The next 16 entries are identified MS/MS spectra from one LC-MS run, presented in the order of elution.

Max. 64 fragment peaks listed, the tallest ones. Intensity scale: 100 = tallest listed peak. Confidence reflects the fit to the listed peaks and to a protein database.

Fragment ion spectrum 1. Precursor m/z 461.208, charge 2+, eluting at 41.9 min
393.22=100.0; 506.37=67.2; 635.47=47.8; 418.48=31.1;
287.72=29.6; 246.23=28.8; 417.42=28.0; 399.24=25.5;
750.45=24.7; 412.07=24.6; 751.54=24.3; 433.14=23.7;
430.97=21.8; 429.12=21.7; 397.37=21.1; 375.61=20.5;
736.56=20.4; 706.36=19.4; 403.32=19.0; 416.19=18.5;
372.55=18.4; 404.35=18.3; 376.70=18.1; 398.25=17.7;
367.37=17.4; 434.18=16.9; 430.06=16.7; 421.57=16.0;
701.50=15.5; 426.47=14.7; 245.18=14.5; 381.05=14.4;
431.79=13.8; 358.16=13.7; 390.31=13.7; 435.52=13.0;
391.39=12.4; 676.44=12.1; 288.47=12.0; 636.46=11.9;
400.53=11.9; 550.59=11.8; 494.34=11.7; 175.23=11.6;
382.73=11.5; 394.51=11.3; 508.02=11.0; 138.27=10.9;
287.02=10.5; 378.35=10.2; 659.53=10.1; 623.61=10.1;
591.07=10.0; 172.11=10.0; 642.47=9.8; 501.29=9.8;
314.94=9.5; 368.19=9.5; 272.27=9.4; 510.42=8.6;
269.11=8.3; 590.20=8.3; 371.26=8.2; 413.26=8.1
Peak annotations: 172.11 is b2, 175.23 is y1, 246.23 is y2, 269.11 is b3-H2O, 393.22 is y3, 399.24 is b4-NH3, 416.19 is b4, 506.37 is y4, 635.47 is y5, 636.46 is y5 13C, 750.45 is y6
Interpretation: GNDEIM[Oxidation]AR (prob. 99%)

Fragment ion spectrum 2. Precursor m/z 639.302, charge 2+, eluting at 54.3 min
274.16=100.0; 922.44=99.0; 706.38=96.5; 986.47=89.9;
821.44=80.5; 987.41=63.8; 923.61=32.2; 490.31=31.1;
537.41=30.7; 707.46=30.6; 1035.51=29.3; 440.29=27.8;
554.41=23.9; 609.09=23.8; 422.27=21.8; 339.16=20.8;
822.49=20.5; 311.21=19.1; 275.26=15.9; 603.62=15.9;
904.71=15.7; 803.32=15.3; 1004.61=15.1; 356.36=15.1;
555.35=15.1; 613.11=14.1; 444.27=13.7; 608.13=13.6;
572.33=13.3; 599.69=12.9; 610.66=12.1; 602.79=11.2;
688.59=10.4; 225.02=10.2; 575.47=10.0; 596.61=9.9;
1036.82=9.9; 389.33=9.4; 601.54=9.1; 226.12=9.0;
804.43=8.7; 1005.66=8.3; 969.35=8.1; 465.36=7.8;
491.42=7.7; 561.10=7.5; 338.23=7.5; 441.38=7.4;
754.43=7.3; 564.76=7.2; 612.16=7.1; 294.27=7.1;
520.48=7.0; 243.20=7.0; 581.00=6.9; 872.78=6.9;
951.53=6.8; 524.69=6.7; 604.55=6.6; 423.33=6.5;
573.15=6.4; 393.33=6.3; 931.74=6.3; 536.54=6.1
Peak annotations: 243.20 is b2, 274.16 is y2, 338.23 is b3-H2O, 339.16 is b3-NH3, 356.36 is b3, 389.33 is y3, 440.29 is b4-NH3, 441.38 is b4-NH3 13C, 490.31 is y4, 491.42 is y4 13C, 572.33 is b5, 573.15 is b5 13C, 575.47 is y10²⁺, 706.38 is y6, 707.46 is y6 13C, 821.44 is y7, 822.49 is y7 13C, 922.44 is y8, 923.61 is y8 13C, 986.47 is b9-H2O, 987.41 is b9-H2O 13C, 1035.51 is y9
Interpretation: QNITDSETDVR (prob. 99%)

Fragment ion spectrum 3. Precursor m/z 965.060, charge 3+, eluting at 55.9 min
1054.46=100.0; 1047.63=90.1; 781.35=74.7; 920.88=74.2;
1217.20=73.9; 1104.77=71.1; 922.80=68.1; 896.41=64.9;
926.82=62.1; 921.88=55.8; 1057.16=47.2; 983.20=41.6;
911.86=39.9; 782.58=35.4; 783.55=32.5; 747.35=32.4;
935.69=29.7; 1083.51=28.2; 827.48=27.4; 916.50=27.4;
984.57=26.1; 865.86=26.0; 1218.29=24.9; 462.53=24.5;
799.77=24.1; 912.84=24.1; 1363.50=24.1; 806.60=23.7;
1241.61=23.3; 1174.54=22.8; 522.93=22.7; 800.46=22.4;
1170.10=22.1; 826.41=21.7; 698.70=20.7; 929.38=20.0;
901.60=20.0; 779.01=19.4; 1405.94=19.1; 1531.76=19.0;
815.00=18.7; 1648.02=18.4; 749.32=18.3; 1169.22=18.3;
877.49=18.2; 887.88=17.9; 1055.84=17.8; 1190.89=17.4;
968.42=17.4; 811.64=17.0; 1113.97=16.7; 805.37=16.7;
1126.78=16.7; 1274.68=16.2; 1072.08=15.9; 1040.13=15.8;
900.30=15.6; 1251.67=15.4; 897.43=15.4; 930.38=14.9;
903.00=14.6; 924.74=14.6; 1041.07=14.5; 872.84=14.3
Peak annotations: 698.70 is y18³⁺, 781.35 is y7, 811.64 is y21³⁺, 815.00 is y15-H2O²⁺, 827.48 is b14²⁺, 896.41 is y8, 897.43 is y8 13C, 926.82 is y25³⁺, 1047.63 is y18²⁺, 1054.46 is y10, 1057.16 is b19²⁺, 1104.77 is y19²⁺, 1113.97 is b21²⁺, 1531.76 is y14
Interpretation: DGSSDSHNYQRDQYADASDGGSNYQR (prob. 90%)

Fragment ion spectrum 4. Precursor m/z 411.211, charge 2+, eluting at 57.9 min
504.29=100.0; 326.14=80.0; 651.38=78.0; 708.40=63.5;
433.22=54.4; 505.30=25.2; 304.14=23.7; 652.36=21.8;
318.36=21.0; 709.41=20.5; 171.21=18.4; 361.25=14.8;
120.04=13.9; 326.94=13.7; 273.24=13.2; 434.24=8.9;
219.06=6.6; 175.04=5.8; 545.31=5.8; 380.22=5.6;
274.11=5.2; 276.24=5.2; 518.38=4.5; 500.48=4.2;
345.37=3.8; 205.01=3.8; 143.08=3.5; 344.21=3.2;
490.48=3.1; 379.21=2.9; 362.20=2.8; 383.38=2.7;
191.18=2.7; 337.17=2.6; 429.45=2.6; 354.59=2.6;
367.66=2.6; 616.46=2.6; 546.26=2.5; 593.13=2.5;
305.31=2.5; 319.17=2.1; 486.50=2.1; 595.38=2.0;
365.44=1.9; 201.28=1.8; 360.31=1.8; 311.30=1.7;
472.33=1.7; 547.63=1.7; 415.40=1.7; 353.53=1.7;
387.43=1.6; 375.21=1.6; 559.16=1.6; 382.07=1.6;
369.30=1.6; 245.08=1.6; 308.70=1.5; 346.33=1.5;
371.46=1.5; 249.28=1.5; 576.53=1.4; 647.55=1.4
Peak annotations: 120.04 is F immonium, 143.08 is a2, 171.21 is b2, 175.04 is y1, 304.14 is y2, 318.36 is b3, 326.14 is y5²⁺, 361.25 is a4, 433.22 is y3, 434.24 is y3 13C, 504.29 is y4, 505.30 is y4 13C, 518.38 is b5, 651.38 is y5, 652.36 is y5 13C, 708.40 is y6, 709.41 is y6 13C
Interpretation: LGFAEER (prob. 99%)

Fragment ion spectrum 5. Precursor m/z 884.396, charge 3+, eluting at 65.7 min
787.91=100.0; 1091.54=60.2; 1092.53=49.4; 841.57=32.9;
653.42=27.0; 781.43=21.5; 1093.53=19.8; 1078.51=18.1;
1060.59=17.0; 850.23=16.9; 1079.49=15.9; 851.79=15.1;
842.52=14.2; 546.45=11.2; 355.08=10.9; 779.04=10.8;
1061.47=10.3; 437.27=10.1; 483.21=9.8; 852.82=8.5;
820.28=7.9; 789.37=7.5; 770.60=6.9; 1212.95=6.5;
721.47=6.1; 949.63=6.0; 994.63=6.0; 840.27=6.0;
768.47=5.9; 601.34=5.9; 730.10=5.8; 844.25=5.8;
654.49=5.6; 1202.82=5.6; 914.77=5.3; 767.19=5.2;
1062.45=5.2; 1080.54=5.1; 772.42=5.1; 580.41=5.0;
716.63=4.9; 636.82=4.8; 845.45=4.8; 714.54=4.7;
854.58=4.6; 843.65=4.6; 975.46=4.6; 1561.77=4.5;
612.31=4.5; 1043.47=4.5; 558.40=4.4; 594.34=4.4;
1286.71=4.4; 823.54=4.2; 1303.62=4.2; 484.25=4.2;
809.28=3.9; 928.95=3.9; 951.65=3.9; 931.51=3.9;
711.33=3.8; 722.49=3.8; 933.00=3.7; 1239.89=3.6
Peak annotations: 437.27 is y3, 546.45 is y9²⁺, 653.42 is y5, 654.49 is y5 13C, 841.57 is y21³⁺, 851.79 is y14²⁺, 931.51 is b8-H2O, 949.63 is b8, 994.63 is y8, 1060.59 is b9-H2O, 1061.47 is b9-H2O 13C, 1078.51 is b9, 1091.54 is y9, 1092.53 is y9 13C, 1303.62 is b11
Interpretation: EVKQDGEYEPQEQPEPDTDYVR (prob. 90%)

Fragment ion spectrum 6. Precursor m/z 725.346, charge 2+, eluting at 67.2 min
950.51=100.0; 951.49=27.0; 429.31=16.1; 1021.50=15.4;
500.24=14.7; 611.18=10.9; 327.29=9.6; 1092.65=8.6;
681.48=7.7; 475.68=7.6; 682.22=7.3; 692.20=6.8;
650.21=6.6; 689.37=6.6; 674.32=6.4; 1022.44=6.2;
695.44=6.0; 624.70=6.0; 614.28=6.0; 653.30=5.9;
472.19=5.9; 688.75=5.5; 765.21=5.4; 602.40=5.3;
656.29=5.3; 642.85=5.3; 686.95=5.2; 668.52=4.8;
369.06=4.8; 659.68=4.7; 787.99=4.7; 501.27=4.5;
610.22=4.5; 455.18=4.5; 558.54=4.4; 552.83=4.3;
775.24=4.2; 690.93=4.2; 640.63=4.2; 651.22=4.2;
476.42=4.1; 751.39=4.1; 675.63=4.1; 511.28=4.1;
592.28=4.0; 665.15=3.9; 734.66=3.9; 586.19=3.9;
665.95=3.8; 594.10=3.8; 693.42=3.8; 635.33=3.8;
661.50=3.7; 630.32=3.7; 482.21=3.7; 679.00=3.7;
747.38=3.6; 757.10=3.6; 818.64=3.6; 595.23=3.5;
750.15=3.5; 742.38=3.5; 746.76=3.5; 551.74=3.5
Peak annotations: 429.31 is b4, 472.19 is a5, 500.24 is b5, 501.27 is b5 13C, 611.18 is y5, 950.51 is y9, 1021.50 is y10, 1022.44 is y10 13C, 1092.65 is y11
Interpretation: DIEAAPQGGEFSTK (prob. 90%)

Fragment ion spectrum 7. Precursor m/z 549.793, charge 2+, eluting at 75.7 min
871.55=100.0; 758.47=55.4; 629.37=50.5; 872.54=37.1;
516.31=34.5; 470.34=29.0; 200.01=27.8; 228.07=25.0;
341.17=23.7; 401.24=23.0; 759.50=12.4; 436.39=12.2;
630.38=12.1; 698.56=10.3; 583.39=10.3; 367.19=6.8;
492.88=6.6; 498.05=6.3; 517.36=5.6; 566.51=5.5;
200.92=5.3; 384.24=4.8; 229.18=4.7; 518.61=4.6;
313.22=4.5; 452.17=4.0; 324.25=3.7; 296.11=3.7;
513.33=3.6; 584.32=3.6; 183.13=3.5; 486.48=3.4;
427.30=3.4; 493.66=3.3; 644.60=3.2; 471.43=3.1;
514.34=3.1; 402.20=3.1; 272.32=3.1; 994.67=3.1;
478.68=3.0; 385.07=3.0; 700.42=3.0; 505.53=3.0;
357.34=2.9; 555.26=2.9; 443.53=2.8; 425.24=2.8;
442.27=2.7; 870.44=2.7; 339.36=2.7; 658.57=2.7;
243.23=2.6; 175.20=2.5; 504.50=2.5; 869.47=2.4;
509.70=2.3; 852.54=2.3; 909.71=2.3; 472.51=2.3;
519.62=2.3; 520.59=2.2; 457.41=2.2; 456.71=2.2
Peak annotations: 175.20 is y1, 228.07 is b2, 313.22 is a3, 324.25 is b3-NH3, 341.17 is b3, 384.24 is y3-NH3, 401.24 is y3, 402.20 is y3 13C, 436.39 is y7²⁺, 442.27 is a4, 470.34 is b4, 471.43 is b4 13C, 516.31 is y4, 517.36 is y4 13C, 583.39 is b5, 584.32 is b5 13C, 629.37 is y5, 630.38 is y5 13C, 698.56 is b6, 758.47 is y6, 759.50 is y6 13C, 871.55 is y7, 872.54 is y7 13C
Interpretation: NILEIDPER (prob. 99%)

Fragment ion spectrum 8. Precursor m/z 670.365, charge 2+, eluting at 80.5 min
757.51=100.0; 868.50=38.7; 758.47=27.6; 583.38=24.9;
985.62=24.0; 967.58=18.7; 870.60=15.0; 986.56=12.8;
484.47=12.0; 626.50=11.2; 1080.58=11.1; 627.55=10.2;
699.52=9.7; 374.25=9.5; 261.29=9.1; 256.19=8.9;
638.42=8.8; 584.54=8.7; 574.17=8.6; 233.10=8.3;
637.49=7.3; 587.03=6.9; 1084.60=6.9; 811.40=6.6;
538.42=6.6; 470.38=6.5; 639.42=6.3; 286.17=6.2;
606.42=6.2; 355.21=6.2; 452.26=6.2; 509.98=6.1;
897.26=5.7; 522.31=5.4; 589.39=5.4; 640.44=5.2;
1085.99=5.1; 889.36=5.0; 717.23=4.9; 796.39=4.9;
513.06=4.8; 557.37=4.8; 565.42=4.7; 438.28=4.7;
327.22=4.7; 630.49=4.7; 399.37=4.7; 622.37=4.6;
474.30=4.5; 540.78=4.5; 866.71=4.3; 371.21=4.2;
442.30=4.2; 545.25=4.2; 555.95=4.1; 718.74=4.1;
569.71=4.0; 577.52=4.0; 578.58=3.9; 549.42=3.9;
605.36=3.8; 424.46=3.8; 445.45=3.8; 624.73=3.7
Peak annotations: 256.19 is b3, 327.22 is a4, 355.21 is b4, 442.30 is a5, 452.26 is b5-H2O, 470.38 is b5, 474.30 is y4, 484.47 is y9-H2O²⁺, 545.25 is y5, 565.42 is b6-H2O, 583.38 is b6, 584.54 is b6 13C, 757.51 is y7, 758.47 is y7 13C, 866.71 is b9, 870.60 is y8, 967.58 is y9-H2O, 985.62 is y9, 986.56 is y9 13C, 1084.60 is y10
Interpretation: ALAVDLPDAAEVR (prob. 99%)

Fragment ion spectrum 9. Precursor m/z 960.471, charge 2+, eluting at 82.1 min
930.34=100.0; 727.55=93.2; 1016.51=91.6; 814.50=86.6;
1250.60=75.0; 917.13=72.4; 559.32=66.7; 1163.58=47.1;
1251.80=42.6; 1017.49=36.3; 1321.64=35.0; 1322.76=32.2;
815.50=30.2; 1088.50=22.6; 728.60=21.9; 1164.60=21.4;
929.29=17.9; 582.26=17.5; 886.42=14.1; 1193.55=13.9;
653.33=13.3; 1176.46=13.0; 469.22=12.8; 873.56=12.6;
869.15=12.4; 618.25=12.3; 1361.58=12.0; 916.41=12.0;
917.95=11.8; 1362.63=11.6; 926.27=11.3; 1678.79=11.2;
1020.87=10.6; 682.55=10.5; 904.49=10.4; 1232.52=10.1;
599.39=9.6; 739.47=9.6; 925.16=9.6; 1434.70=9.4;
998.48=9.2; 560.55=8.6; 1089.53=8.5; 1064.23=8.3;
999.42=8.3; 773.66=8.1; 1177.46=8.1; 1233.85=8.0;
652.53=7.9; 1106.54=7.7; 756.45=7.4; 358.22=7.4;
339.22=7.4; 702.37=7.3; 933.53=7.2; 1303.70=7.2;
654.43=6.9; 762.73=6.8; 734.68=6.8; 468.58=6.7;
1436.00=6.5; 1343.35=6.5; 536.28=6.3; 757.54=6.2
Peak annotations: 339.22 is b3-H2O, 358.22 is y3-NH3, 469.22 is b4-NH3, 559.32 is y5, 582.26 is b5-NH3, 599.39 is b5, 653.33 is b6-NH3, 654.43 is b6-NH3 13C, 727.55 is y7, 728.60 is y7 13C, 739.47 is b7-H2O, 814.50 is y8, 815.50 is y8 13C, 886.42 is b8-H2O, 904.49 is b8, 998.48 is y10-H2O, 1016.51 is y10, 1017.49 is y10 13C, 1088.50 is b10-H2O, 1089.53 is b10-H2O 13C, 1106.54 is b10, 1163.58 is y11, 1164.60 is y11 13C, 1176.46 is b11-NH3, 1177.46 is b11-NH3 13C, 1193.55 is b11, 1232.52 is y12-H2O, 1250.60 is y12, 1303.70 is y13-H2O, 1321.64 is y13, 1322.76 is y13 13C, 1361.58 is b13, 1362.63 is b13 13C, 1434.70 is y14, 1678.79 is y16
Interpretation: QIDELASFSDSPAPSVTR (prob. 99%)

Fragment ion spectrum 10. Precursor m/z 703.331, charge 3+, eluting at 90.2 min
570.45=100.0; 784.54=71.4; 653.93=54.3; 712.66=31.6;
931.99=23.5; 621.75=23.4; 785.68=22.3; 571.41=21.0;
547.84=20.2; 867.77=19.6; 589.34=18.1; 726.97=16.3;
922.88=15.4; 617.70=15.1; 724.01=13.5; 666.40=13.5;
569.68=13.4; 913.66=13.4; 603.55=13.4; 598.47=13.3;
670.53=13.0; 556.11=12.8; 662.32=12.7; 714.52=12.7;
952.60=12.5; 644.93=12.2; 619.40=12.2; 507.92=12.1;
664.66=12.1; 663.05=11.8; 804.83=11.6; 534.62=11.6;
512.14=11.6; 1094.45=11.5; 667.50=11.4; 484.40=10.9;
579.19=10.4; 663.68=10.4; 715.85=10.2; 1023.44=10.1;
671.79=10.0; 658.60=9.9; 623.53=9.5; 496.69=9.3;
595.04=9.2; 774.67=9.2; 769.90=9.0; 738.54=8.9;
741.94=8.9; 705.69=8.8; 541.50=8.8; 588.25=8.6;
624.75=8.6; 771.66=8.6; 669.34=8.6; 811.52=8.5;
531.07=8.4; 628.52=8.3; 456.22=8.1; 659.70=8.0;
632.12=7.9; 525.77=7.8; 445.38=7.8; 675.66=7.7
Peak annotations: 507.92 is y9²⁺, 547.84 is b9²⁺, 570.45 is y5, 571.41 is y5 13C, 579.19 is y11²⁺, 598.47 is b10²⁺, 653.93 is b11-H2O²⁺, 663.05 is b11²⁺, 712.66 is b12²⁺, 769.90 is b13²⁺, 784.54 is y7, 785.68 is y7 13C, 913.66 is y8, 952.60 is b7, 1023.44 is b8, 1094.45 is b9
Interpretation: VEQWM[Oxidation]DFAATEVDPNIAR (prob. 90%)

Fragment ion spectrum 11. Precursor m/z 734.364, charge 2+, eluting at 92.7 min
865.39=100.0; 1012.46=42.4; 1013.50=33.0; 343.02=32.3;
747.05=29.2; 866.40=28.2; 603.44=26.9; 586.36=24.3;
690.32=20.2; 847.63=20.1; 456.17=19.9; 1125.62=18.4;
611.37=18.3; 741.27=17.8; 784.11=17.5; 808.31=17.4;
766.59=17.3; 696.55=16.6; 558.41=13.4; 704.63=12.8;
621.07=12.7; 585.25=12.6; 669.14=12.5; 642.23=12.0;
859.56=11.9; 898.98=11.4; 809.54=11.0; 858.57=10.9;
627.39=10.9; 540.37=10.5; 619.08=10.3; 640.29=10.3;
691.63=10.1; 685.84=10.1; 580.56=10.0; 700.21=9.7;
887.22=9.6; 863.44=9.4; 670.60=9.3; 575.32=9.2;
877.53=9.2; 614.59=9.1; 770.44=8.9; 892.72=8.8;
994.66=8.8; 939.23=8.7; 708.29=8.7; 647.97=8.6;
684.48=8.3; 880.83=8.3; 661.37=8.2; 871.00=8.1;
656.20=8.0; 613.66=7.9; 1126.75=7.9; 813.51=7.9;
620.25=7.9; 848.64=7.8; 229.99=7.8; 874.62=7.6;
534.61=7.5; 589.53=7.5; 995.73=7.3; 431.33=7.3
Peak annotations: 229.99 is b2, 343.02 is b3, 456.17 is b4, 575.32 is a5, 585.25 is b5-H2O, 586.36 is b5-NH3, 603.44 is b5, 642.23 is b6-H2O, 808.31 is y7, 865.39 is y8, 866.40 is y8 13C, 1012.46 is y9, 1013.50 is y9 13C, 1125.62 is y10, 1126.75 is y10 13C
Interpretation: DNILFGSPFQSSR (prob. 99%)

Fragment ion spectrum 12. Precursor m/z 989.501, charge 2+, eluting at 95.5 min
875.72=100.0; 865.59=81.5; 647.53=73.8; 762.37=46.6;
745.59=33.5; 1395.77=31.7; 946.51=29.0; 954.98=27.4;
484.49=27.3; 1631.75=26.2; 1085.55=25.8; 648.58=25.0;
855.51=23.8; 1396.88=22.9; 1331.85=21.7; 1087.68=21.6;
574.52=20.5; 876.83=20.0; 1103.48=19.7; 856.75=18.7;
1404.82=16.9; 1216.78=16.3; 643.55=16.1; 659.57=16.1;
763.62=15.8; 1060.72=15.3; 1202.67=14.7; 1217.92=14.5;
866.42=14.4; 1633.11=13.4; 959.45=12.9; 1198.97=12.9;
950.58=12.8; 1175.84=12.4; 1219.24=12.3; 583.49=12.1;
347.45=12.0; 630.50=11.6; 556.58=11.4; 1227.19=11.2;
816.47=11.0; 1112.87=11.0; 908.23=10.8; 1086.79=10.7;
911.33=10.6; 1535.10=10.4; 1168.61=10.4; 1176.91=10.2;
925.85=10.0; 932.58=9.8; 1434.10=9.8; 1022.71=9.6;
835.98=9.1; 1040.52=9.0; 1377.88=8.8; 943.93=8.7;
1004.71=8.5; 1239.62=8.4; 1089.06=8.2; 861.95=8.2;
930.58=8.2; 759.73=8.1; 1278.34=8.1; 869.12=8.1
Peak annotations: 630.50 is y6-NH3, 647.53 is y6, 648.58 is y6 13C, 745.59 is y7-NH3, 762.37 is y7, 865.59 is y16²⁺, 875.72 is y8, 876.83 is y8 13C, 1004.71 is b9, 1085.55 is b10-H2O, 1087.68 is y10, 1103.48 is b10, 1202.67 is y11, 1216.78 is b11, 1217.92 is b11 13C, 1331.85 is b12, 1633.11 is y15
Interpretation: FTPVDDTDLVIDPNFAAK (prob. 90%)

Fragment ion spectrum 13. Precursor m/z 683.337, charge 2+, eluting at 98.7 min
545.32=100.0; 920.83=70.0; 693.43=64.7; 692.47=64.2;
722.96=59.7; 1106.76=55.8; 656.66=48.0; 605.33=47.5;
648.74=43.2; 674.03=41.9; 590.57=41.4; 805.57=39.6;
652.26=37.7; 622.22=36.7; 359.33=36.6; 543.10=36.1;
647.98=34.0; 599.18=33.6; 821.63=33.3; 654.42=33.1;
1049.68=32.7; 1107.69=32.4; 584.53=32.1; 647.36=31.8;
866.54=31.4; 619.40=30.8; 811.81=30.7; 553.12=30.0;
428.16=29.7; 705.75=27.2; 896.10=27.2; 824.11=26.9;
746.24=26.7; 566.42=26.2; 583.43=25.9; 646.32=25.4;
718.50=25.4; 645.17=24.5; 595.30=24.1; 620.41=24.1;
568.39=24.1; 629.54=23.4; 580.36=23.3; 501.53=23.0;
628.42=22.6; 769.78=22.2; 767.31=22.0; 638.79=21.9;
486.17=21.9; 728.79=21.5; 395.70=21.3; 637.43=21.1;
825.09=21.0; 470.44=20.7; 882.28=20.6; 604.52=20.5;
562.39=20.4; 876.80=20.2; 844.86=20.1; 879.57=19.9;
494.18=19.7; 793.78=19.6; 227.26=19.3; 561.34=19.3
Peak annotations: 359.33 is y3, 428.16 is b5-H2O, 545.32 is y4, 561.34 is b6, 619.40 is y10²⁺, 647.98 is y11²⁺, 692.47 is y5, 805.57 is y6, 821.63 is b8, 920.83 is y7, 1049.68 is y8, 1106.76 is y9, 1107.69 is y9 13C
Interpretation: AGMGEDLFWAIR (prob. 99%)

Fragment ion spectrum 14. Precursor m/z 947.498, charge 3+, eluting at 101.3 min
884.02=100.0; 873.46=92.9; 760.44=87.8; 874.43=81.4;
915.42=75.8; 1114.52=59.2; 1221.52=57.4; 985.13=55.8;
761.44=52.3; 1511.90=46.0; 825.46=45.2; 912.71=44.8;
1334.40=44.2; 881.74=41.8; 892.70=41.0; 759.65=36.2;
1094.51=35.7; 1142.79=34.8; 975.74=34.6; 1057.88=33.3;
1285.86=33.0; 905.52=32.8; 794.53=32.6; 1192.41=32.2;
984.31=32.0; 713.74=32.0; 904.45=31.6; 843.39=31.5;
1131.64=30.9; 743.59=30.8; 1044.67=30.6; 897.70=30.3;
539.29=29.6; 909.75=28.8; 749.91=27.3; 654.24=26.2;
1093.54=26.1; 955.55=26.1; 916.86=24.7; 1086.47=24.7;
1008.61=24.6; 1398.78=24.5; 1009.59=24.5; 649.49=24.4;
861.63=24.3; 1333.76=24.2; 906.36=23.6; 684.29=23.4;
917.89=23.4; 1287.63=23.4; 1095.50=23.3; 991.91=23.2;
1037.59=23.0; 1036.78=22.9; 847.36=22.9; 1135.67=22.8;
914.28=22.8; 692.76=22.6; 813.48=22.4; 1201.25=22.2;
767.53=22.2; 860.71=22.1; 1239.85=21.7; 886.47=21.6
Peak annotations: 539.29 is b5, 760.44 is y6, 761.44 is y6 13C, 825.46 is b8, 843.39 is y15²⁺, 873.46 is y7, 892.70 is b17²⁺, 912.71 is b9, 975.74 is b19-H2O²⁺, 1008.61 is y18²⁺, 1057.88 is y9, 1094.51 is y20²⁺, 1114.52 is y10, 1201.25 is y22²⁺, 1285.86 is b12, 1333.76 is b25²⁺, 1398.78 is b13, 1511.90 is b14
Interpretation: VVQLVNTASDEELLSQGLALNDDLQR (prob. 99%)

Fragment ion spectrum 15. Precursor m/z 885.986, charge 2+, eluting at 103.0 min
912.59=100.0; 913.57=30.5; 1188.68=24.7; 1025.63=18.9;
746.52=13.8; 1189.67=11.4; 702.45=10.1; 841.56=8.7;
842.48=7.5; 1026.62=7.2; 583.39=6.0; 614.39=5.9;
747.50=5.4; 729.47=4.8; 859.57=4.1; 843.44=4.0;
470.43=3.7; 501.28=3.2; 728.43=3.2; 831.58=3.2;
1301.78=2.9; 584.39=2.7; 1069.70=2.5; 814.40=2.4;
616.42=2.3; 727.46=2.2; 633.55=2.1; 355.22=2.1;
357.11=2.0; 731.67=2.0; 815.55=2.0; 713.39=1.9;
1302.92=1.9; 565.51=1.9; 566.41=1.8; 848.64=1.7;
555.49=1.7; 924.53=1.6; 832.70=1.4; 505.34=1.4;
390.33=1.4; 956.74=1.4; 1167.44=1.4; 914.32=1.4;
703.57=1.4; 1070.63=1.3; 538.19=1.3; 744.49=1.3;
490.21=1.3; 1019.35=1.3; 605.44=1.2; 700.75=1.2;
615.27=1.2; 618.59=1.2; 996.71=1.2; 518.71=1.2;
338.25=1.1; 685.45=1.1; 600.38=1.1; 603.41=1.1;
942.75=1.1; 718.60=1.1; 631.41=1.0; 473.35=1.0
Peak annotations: 357.11 is b3, 470.43 is b4, 583.39 is b5, 584.39 is b5 13C, 702.45 is y6, 703.57 is y6 13C, 728.43 is b6-H2O, 729.47 is b6-NH3, 746.52 is b6, 747.50 is b6 13C, 831.58 is a7, 841.56 is b7-H2O, 859.57 is b7, 912.59 is y8, 913.57 is y8 13C, 1025.63 is y9, 1026.62 is y9 13C, 1069.70 is b9, 1070.63 is b9 13C, 1188.68 is y10, 1189.67 is y10 13C, 1301.78 is y11, 1302.92 is y11 13C
Interpretation: LDQLIYIPLPDVESR (prob. 99%)

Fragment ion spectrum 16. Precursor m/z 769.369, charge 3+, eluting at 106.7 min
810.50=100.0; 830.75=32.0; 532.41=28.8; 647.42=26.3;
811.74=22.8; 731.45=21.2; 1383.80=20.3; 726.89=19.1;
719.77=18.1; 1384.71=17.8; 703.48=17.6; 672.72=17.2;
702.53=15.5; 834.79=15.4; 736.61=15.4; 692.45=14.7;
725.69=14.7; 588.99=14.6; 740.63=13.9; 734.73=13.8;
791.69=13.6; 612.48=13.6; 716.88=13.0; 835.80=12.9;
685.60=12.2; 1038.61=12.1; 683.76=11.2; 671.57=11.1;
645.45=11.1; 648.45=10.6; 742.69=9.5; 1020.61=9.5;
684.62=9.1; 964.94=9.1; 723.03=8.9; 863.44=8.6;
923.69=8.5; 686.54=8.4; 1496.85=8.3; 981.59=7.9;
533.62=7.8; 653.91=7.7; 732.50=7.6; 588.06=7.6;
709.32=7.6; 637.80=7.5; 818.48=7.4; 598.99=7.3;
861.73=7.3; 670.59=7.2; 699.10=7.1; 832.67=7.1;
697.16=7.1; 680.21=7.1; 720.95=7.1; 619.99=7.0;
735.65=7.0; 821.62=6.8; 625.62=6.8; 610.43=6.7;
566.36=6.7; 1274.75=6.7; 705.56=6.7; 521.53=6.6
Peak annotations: 532.41 is y4, 566.36 is b5, 647.42 is y5, 648.45 is y5 13C, 692.45 is b13²⁺, 810.50 is y6, 821.62 is b15-H2O²⁺, 830.75 is b15²⁺, 923.69 is y7, 1020.61 is y8-H2O, 1038.61 is y8, 1383.80 is b13, 1384.71 is b13 13C, 1496.85 is b14
Interpretation: AALFYDNSLSGEDIYDPFLR (prob. 90%)

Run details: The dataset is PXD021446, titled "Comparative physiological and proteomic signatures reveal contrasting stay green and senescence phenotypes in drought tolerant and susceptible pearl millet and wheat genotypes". Species listed for the study: Triticum aestivum and [Pennisetum] glaucum subsp. monodii. SDS/phenol protein extraction, SDS-PAGE pre-fractionation, in-gel trypsin digestion; 1 µg peptides on EASY-Spray C18 50 cm column, 90 min gradient, nESI-MS/MS on LTQ Orbitrap Elite, top-20 CID data-dependent acquisition; NSAF label-free quantification. Sample conditions: extract: total protein, SDS-PAGE pre-fractionated, in-gel tryptic digest. Digestion protease: trypsin. Instrument: LTQ Orbitrap Elite; fragmentation: CID. Expect fragment mass errors of up to 0.5 m/z.